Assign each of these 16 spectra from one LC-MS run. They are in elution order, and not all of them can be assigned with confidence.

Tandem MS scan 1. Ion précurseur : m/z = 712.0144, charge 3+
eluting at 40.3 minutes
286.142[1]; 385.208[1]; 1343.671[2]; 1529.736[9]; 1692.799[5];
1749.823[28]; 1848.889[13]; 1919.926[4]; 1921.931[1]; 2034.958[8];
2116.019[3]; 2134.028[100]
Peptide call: VN(+0.98)AVGYGESRPVADNATAEGR - 85%
Formula: C88H140N28O34; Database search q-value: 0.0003; Precursor neutral mass: 2133.021 Da
Annotated peaks:
286.142[1] b3; 385.208[1] b4; 1343.671[2] y13; 1529.736[9] y15; 1692.799[5] y16;
1749.823[28] y17; 1848.889[13] y18; 1919.926[4] y19; 1921.931[1] none; 2034.958[8] y20;
2116.019[3] none; 2134.028[100] precursor

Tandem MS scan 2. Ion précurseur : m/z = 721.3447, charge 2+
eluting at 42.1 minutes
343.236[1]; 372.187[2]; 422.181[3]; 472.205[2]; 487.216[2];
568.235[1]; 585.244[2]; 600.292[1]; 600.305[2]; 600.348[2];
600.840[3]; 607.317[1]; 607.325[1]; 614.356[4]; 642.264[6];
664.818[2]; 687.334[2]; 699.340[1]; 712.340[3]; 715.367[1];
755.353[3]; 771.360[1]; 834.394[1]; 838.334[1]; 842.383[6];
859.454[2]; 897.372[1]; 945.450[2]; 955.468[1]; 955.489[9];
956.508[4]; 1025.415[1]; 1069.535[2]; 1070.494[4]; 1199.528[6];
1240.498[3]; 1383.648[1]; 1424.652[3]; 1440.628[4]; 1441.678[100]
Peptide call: GK(+57.02)EDLSLGYSC(+57.02)R - 50%; else (+57.02)-GKEDLSLGYSC(+57.02)R - 20%
The doubt is over which residue is modified.
Precursor neutral mass: 1440.675 Da
Annotated peaks (best match):
343.236[1] none; 372.187[2] b3; 422.181[3] y3; 472.205[2] none; 487.216[2] b4;
568.235[1] none; 585.244[2] y4; 600.292[1] b5; 600.305[2] none; 600.348[2] none;
600.840[3] none; 607.317[1] none; 607.325[1] none; 614.356[4] none; 642.264[6] y5;
664.818[2] none; 687.334[2] b6; 699.340[1] none; 712.340[3] precursor-H2O^2; 715.367[1] none;
755.353[3] y6; 771.360[1] none; 834.394[1] none; 838.334[1] none; 842.383[6] y7;
859.454[2] none; 897.372[1] none; 945.450[2] none; 955.468[1] y8; 955.489[9] none;
956.508[4] none; 1025.415[1] none; 1069.535[2] none; 1070.494[4] y9; 1199.528[6] y10;
1240.498[3] none; 1383.648[1] none; 1424.652[3] none; 1440.628[4] none; 1441.678[100] precursor

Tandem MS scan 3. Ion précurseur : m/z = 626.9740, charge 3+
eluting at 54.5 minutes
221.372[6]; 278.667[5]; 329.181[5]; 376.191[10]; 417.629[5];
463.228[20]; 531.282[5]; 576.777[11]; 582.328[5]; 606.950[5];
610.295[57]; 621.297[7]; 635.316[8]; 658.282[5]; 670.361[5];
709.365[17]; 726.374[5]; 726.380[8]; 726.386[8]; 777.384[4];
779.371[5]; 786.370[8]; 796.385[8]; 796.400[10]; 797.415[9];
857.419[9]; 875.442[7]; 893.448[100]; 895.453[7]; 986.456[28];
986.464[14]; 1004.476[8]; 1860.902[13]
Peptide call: T(-18.01)SKPSVSGMEPSVFSSNR - 30%; else TS(-18.01)KPSVSGMEPSVFSSNR - 20%; else TSKPS(-18.01)VSGMEPSVFSSNR - 20%; else TSKPSVS(-18.01)GMEPSVFSSNR - 15%
The doubt is over which residue is modified.
Protein: Minor head protein (A0AB39AIH1); Precursor neutral mass: 1877.900 Da
Annotated peaks (best match):
221.372[6] none; 278.667[5] none; 329.181[5] none; 376.191[10] y3; 417.629[5] none;
463.228[20] y4; 531.282[5] none; 576.777[11] b12-H2O^2; 582.328[5] b6; 606.950[5] none;
610.295[57] y5; 621.297[7] precursor-NH3^3; 635.316[8] b13^2; 658.282[5] none; 670.361[5] none;
709.365[17] y6; 726.374[5] none; 726.380[8] b8; 726.386[8] none; 777.384[4] none;
779.371[5] y7-NH3; 786.370[8] none; 796.385[8] none; 796.400[10] y7; 797.415[9] none;
857.419[9] b9; 875.442[7] y8-H2O; 893.448[100] y8; 895.453[7] none; 986.456[28] none;
986.464[14] b10; 1004.476[8] y9-H2O; 1860.902[13] none

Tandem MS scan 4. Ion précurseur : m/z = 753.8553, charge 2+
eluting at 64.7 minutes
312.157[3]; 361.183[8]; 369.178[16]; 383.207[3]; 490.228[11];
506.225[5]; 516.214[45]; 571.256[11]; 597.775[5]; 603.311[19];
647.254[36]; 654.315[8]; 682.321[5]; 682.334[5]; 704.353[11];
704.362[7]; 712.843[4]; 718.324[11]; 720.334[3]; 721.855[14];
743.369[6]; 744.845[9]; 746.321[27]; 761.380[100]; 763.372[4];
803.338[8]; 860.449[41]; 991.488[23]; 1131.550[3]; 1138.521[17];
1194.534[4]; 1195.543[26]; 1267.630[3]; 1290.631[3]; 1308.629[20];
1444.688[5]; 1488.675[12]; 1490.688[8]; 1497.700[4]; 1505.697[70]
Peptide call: (+27.99)-GELGMMVGTLEEGR - 85%
Formula: C61H103N17O23S2; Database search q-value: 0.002; Protein: Capsid and scaffold protein (A0A6M4B771); Precursor neutral mass: 1505.696 Da
Annotated peaks:
312.157[3] none; 361.183[8] y3; 369.178[16] none; 383.207[3] none; 490.228[11] y4;
506.225[5] none; 516.214[45] b5; 571.256[11] none; 597.775[5] none; 603.311[19] y5;
647.254[36] b6; 654.315[8] none; 682.321[5] none; 682.334[5] none; 704.353[11] y6;
704.362[7] none; 712.843[4] none; 718.324[11] a7; 720.334[3] none; 721.855[14] none;
743.369[6] y7-H2O; 744.845[9] precursor-H2O^2; 746.321[27] b7; 761.380[100] y7; 763.372[4] none;
803.338[8] b8; 860.449[41] y8; 991.488[23] y9; 1131.550[3] none; 1138.521[17] none;
1194.534[4] none; 1195.543[26] none; 1267.630[3] none; 1290.631[3] none; 1308.629[20] none;
1444.688[5] none; 1488.675[12] none; 1490.688[8] none; 1497.700[4] none; 1505.697[70] none

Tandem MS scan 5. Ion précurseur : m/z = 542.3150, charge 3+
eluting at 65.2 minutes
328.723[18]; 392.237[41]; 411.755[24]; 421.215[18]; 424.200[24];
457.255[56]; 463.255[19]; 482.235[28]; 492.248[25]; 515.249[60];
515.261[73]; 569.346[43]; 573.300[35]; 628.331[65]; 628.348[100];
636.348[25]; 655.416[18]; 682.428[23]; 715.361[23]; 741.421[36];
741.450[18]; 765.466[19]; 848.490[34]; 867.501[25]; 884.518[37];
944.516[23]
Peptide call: IK(+57.02)VNGITTLIENPR - 25%; else (+57.02)-IKVNGITTLIENPR - 15%
The doubt is over which residue is modified.
Precursor neutral mass: 1623.923 Da
Annotated peaks (best match):
328.723[18] none; 392.237[41] b7^2; 411.755[24] none; 421.215[18] none; 424.200[24] none;
457.255[56] none; 463.255[19] y8-H2O^2; 482.235[28] none; 492.248[25] none; 515.249[60] none;
515.261[73] y4; 569.346[43] b5; 573.300[35] none; 628.331[65] none; 628.348[100] y5;
636.348[25] none; 655.416[18] none; 682.428[23] b6; 715.361[23] none; 741.421[36] y6;
741.450[18] none; 765.466[19] b7-H2O; 848.490[34] none; 867.501[25] b8-NH3; 884.518[37] b8;
944.516[23] none

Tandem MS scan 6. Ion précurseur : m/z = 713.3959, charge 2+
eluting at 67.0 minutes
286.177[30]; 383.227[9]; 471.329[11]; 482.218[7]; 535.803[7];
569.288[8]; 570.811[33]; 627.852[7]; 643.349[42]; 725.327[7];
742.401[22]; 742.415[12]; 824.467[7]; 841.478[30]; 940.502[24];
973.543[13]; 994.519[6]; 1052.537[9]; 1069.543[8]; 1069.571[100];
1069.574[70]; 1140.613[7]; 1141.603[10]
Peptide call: TAIAPMVVGDNLPK - 90%
Formula: C63H108N16O19S; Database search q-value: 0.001; Protein: Uncharacterized protein (A0A6M4B9K2); Precursor neutral mass: 1424.777 Da
Annotated peaks:
286.177[30] b3; 383.227[9] none; 471.329[11] none; 482.218[7] none; 535.803[7] none;
569.288[8] y5-NH3; 570.811[33] y11^2; 627.852[7] none; 643.349[42] y6; 725.327[7] none;
742.401[22] none; 742.415[12] y7; 824.467[7] y8-NH3; 841.478[30] y8; 940.502[24] none;
973.543[13] none; 994.519[6] none; 1052.537[9] y10-NH3; 1069.543[8] b11; 1069.571[100] y10;
1069.574[70] none; 1140.613[7] y11; 1141.603[10] none

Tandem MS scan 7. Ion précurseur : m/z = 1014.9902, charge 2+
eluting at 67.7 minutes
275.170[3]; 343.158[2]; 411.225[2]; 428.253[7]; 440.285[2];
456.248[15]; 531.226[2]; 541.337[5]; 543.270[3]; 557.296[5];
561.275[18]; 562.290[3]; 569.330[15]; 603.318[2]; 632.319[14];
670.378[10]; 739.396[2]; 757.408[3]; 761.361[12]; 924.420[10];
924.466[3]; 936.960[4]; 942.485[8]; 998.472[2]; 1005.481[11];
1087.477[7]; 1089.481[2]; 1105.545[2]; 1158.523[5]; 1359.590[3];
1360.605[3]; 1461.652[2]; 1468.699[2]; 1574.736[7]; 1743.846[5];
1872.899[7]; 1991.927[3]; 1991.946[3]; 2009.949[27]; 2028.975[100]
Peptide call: GVEGIITSNAYYEAPW(+31.99)AR - 85%
Formula: C91H133N23O30; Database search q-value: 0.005; Protein: Virion protein (A0A6M4B745); Precursor neutral mass: 2027.966 Da
Annotated peaks:
275.170[3] none; 343.158[2] b4; 411.225[2] none; 428.253[7] a5; 440.285[2] none;
456.248[15] b5; 531.226[2] none; 541.337[5] a6; 543.270[3] y4-H2O; 557.296[5] none;
561.275[18] y4; 562.290[3] none; 569.330[15] b6; 603.318[2] none; 632.319[14] y5;
670.378[10] b7; 739.396[2] b8-H2O; 757.408[3] b8; 761.361[12] y6; 924.420[10] y7;
924.466[3] b10-H2O; 936.960[4] y16^2; 942.485[8] b10; 998.472[2] none; 1005.481[11] none;
1087.477[7] y8; 1089.481[2] none; 1105.545[2] b11; 1158.523[5] y9; 1359.590[3] y11;
1360.605[3] y11+i; 1461.652[2] none; 1468.699[2] b14; 1574.736[7] none; 1743.846[5] y15;
1872.899[7] y16; 1991.927[3] none; 1991.946[3] none; 2009.949[27] none; 2028.975[100] precursor

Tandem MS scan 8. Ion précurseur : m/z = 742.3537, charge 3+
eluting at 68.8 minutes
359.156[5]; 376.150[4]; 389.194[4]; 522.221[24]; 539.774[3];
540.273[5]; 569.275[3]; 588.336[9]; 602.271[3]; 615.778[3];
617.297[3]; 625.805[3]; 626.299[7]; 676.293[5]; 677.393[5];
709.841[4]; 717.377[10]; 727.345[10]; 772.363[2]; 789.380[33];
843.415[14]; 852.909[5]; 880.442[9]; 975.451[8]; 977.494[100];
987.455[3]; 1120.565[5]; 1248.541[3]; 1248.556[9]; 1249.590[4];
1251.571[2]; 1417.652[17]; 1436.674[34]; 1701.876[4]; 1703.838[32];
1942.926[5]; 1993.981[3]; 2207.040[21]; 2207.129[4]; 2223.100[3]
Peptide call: YTEQPGIWN(+0.98)GTPYEVVQDK - 95%
Formula: C101H145N23O34; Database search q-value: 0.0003; Protein: Virion protein (A0A6M4B745); Precursor neutral mass: 2224.039 Da
Annotated peaks:
359.156[5] internal TEQ; 376.150[4] b3-H2O; 389.194[4] none; 522.221[24] b4; 539.774[3] y9^2;
540.273[5] none; 569.275[3] internal PGIWN(+0.98); 588.336[9] y5; 602.271[3] none; 615.778[3] none;
617.297[3] none; 625.805[3] y11^2; 626.299[7] none; 676.293[5] b6; 677.393[5] none;
709.841[4] y12-H2O^2; 717.377[10] y6; 727.345[10] none; 772.363[2] none; 789.380[33] b7;
843.415[14] y15-H2O^2; 852.909[5] none; 880.442[9] y7; 975.451[8] b8; 977.494[100] y8;
987.455[3] none; 1120.565[5] none; 1248.541[3] none; 1248.556[9] b11; 1249.590[4] none;
1251.571[2] none; 1417.652[17] none; 1436.674[34] y12; 1701.876[4] none; 1703.838[32] y15;
1942.926[5] y17-H2O; 1993.981[3] none; 2207.040[21] none; 2207.129[4] none; 2223.100[3] none

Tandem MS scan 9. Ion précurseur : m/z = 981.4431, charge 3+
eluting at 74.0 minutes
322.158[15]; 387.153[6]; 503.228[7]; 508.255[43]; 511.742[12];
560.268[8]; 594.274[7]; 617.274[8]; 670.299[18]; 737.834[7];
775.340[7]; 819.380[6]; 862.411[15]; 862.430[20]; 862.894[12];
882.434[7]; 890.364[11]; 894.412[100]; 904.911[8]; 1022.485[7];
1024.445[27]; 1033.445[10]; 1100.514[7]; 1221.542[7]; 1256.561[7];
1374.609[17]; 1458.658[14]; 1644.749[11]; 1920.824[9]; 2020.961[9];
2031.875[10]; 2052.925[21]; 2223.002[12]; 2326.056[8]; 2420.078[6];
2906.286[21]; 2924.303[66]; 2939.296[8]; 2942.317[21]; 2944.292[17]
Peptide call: SMVNANASDPLSSTTWEEQPAW(+31.99)SVM(+15.99)R - 40%
Precursor neutral mass: 2941.307 Da
Annotated peaks:
322.158[15] y2; 387.153[6] internal EEQ; 503.228[7] b5; 508.255[43] y4; 511.742[12] y8^2;
560.268[8] none; 594.274[7] none; 617.274[8] b6; 670.299[18] b7-H2O; 737.834[7] none;
775.340[7] b8; 819.380[6] none; 862.411[15] none; 862.430[20] none; 862.894[12] none;
882.434[7] none; 890.364[11] b9; 894.412[100] y7; 904.911[8] none; 1022.485[7] y8;
1024.445[27] none; 1033.445[10] none; 1100.514[7] b11; 1221.542[7] none; 1256.561[7] b13-H2O;
1374.609[17] none; 1458.658[14] b15-H2O; 1644.749[11] b16-H2O; 1920.824[9] b18; 2020.961[9] none;
2031.875[10] b19-NH3; 2052.925[21] y17; 2223.002[12] none; 2326.056[8] y20; 2420.078[6] none;
2906.286[21] none; 2924.303[66] none; 2939.296[8] none; 2942.317[21] none; 2944.292[17] none

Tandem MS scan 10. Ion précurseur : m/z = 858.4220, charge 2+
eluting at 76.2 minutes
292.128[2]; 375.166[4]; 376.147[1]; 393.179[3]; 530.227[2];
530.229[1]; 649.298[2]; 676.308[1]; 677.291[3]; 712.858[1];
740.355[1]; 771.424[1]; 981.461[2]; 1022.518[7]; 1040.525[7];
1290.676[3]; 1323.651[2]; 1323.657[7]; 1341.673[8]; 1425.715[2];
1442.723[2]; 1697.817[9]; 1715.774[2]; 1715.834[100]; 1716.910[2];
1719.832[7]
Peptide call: QYTPGFPGD(-18.01)LIEDGPK - 35%
Precursor neutral mass: 1714.829 Da
Annotated peaks:
292.128[2] b2; 375.166[4] b3-H2O; 376.147[1] b3-NH3; 393.179[3] b3; 530.227[2] b5-NH3;
530.229[1] none; 649.298[2] none; 676.308[1] b6-H2O; 677.291[3] b6-NH3; 712.858[1] y14^2;
740.355[1] none; 771.424[1] y7; 981.461[2] none; 1022.518[7] y10; 1040.525[7] none;
1290.676[3] none; 1323.651[2] none; 1323.657[7] y13; 1341.673[8] none; 1425.715[2] none;
1442.723[2] none; 1697.817[9] none; 1715.774[2] none; 1715.834[100] precursor; 1716.910[2] none;
1719.832[7] none

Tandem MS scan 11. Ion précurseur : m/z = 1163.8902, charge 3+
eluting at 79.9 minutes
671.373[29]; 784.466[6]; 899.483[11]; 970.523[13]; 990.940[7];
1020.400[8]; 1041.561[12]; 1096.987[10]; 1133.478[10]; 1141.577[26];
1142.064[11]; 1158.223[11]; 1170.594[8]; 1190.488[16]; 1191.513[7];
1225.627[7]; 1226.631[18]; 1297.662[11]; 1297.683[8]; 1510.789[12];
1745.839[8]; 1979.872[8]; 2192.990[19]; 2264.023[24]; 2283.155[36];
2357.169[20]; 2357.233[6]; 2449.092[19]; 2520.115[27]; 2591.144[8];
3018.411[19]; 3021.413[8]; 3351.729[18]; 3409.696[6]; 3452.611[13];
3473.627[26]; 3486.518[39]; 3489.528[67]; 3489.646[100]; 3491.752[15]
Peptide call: SADPQDM(+15.99)STALGW(+15.99)STSNVVNVAGQAADLPDAAVAK - 35%
Precursor neutral mass: 3488.649 Da
Annotated peaks:
671.373[29] y7; 784.466[6] y8; 899.483[11] y9; 970.523[13] y10; 990.940[7] none;
1020.400[8] b10; 1041.561[12] y11; 1096.987[10] none; 1133.478[10] b11; 1141.577[26] y23-H2O^2;
1142.064[11] y23-NH3^2; 1158.223[11] precursor-NH3^3; 1170.594[8] y24-NH3^2; 1190.488[16] b12; 1191.513[7] none;
1225.627[7] none; 1226.631[18] y13; 1297.662[11] none; 1297.683[8] y14; 1510.789[12] y16;
1745.839[8] none; 1979.872[8] b19; 2192.990[19] b21; 2264.023[24] b22; 2283.155[36] y23-NH3;
2357.169[20] y24; 2357.233[6] none; 2449.092[19] b24; 2520.115[27] b25; 2591.144[8] b26;
3018.411[19] none; 3021.413[8] none; 3351.729[18] none; 3409.696[6] none; 3452.611[13] none;
3473.627[26] none; 3486.518[39] none; 3489.528[67] none; 3489.646[100] precursor; 3491.752[15] none

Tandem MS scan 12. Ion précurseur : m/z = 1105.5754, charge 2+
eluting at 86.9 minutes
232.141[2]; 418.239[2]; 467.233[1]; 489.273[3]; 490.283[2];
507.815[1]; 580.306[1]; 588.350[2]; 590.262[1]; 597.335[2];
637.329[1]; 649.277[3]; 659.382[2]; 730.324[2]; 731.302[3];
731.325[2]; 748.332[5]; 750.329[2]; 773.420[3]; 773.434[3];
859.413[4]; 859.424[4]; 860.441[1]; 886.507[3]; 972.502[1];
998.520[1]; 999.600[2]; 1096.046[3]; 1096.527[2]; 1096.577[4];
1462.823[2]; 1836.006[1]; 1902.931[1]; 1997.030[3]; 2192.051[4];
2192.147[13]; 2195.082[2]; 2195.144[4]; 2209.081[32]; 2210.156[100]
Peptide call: ITC(+57.02)TNGTPID(-18.01)GVLINAVASVGR - 85%
Formula: C94H160N28O31S; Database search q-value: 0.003; Protein: Tail fiber protein (A0A6M4B9N9); Precursor neutral mass: 2209.136 Da
Annotated peaks:
232.141[2] y2; 418.239[2] y4; 467.233[1] none; 489.273[3] y5; 490.283[2] none;
507.815[1] none; 580.306[1] none; 588.350[2] y6; 590.262[1] b5; 597.335[2] none;
637.329[1] none; 649.277[3] none; 659.382[2] y7; 730.324[2] b7-H2O; 731.302[3] b7-NH3;
731.325[2] none; 748.332[5] b7; 750.329[2] none; 773.420[3] y8; 773.434[3] y16-H2O^2;
859.413[4] none; 859.424[4] none; 860.441[1] none; 886.507[3] y9; 972.502[1] none;
998.520[1] y20^2; 999.600[2] y10; 1096.046[3] none; 1096.527[2] none; 1096.577[4] precursor-H2O^2;
1462.823[2] y15; 1836.006[1] y19; 1902.931[1] none; 1997.030[3] none; 2192.051[4] none;
2192.147[13] none; 2195.082[2] none; 2195.144[4] none; 2209.081[32] none; 2210.156[100] precursor

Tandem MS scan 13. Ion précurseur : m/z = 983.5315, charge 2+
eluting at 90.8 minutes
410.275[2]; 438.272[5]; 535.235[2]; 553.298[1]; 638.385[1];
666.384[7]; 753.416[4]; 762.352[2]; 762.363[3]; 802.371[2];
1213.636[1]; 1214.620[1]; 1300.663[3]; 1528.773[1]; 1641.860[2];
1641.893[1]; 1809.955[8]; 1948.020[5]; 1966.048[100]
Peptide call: VGPALN(+0.98)LSPQLINLMNDR - 90%
Formula: C85H144N24O27S; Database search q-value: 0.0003; Protein: Uncharacterized protein (A0A6M4B741); Precursor neutral mass: 1965.048 Da
Annotated peaks:
410.275[2] a5; 438.272[5] b5; 535.235[2] y4; 553.298[1] b6; 638.385[1] a7;
666.384[7] b7; 753.416[4] b8; 762.352[2] y6; 762.363[3] none; 802.371[2] none;
1213.636[1] y10; 1214.620[1] none; 1300.663[3] y11; 1528.773[1] y13; 1641.860[2] y14;
1641.893[1] none; 1809.955[8] y16; 1948.020[5] none; 1966.048[100] precursor

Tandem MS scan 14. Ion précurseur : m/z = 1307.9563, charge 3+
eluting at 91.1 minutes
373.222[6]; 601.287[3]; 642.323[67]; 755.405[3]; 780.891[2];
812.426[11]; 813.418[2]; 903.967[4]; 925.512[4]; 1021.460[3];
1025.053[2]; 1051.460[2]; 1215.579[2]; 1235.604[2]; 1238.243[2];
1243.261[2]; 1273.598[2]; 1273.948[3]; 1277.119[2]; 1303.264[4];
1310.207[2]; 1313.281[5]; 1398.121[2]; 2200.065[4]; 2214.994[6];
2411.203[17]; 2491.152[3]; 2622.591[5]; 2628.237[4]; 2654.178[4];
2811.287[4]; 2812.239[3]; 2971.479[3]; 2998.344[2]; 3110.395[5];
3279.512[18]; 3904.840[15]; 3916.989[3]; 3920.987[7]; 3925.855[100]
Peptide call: KIDEN(+0.98)GYMTIEGC(+57.02)PISSYGVFQYSAGQLGLPGDPTR - 70%; else KIDENGYMTIEGC(+57.02)PISSYGVFQ(+0.98)YSAGQLGLPGDPTR - 15%
The doubt is over which residue is modified.
Protein: Virion protein (A0A6M4B745); Precursor neutral mass: 3920.847 Da
Annotated peaks (best match):
373.222[6] y3; 601.287[3] b5; 642.323[67] y6; 755.405[3] y7; 780.891[2] none;
812.426[11] y8; 813.418[2] none; 903.967[4] none; 925.512[4] y9; 1021.460[3] b18-H2O^2;
1025.053[2] none; 1051.460[2] none; 1215.579[2] none; 1235.604[2] none; 1238.243[2] none;
1243.261[2] none; 1273.598[2] none; 1273.948[3] none; 1277.119[2] y24-NH3^2; 1303.264[4] none;
1310.207[2] none; 1313.281[5] none; 1398.121[2] b25-NH3^2; 2200.065[4] y21; 2214.994[6] none;
2411.203[17] none; 2491.152[3] b22; 2622.591[5] none; 2628.237[4] none; 2654.178[4] b23;
2811.287[4] none; 2812.239[3] b25; 2971.479[3] none; 2998.344[2] none; 3110.395[5] b28;
3279.512[18] none; 3904.840[15] none; 3916.989[3] none; 3920.987[7] none; 3925.855[100] none

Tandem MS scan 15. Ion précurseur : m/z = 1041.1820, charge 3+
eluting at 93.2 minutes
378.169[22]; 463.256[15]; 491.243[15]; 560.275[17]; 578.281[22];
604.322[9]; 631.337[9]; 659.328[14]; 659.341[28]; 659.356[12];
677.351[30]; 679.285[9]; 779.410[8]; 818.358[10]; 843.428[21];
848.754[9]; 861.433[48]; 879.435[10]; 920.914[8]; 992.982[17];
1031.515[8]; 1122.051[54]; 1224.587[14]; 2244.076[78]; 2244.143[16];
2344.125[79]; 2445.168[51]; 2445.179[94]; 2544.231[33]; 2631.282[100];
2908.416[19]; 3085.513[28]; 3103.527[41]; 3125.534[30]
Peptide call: VDYLSVTTPYGISVSDWIEQTYPK(+57.02)M(+15.99)R - 35%
Precursor neutral mass: 3120.524 Da
Annotated peaks:
378.169[22] b3; 463.256[15] a4; 491.243[15] b4; 560.275[17] b5-H2O; 578.281[22] b5;
604.322[9] y4; 631.337[9] none; 659.328[14] none; 659.341[28] b6-H2O; 659.356[12] none;
677.351[30] b6; 679.285[9] none; 779.410[8] none; 818.358[10] none; 843.428[21] none;
848.754[9] none; 861.433[48] b8-H2O; 879.435[10] b8; 920.914[8] none; 992.982[17] none;
1031.515[8] none; 1122.051[54] y18^2; 1224.587[14] none; 2244.076[78] none; 2244.143[16] none;
2344.125[79] y19; 2445.168[51] none; 2445.179[94] y20; 2544.231[33] y21; 2631.282[100] y22;
2908.416[19] none; 3085.513[28] none; 3103.527[41] none; 3125.534[30] none

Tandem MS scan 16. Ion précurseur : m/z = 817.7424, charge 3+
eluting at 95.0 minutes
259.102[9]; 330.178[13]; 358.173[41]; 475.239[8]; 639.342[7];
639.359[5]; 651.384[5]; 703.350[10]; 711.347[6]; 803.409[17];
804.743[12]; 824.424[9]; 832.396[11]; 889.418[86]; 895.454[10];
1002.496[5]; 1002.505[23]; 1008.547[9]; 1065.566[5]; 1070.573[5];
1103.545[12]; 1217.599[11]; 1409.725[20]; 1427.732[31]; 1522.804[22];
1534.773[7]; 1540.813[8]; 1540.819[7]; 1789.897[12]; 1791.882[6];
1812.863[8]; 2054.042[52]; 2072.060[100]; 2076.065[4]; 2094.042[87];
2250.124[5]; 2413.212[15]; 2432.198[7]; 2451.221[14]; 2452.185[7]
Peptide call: no reliable match
Precursor neutral mass: 2450.205 Da

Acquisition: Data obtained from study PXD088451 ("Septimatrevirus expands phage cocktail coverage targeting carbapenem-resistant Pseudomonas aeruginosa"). Protease for the digest: trypsin. Spectra from timsTOF HT.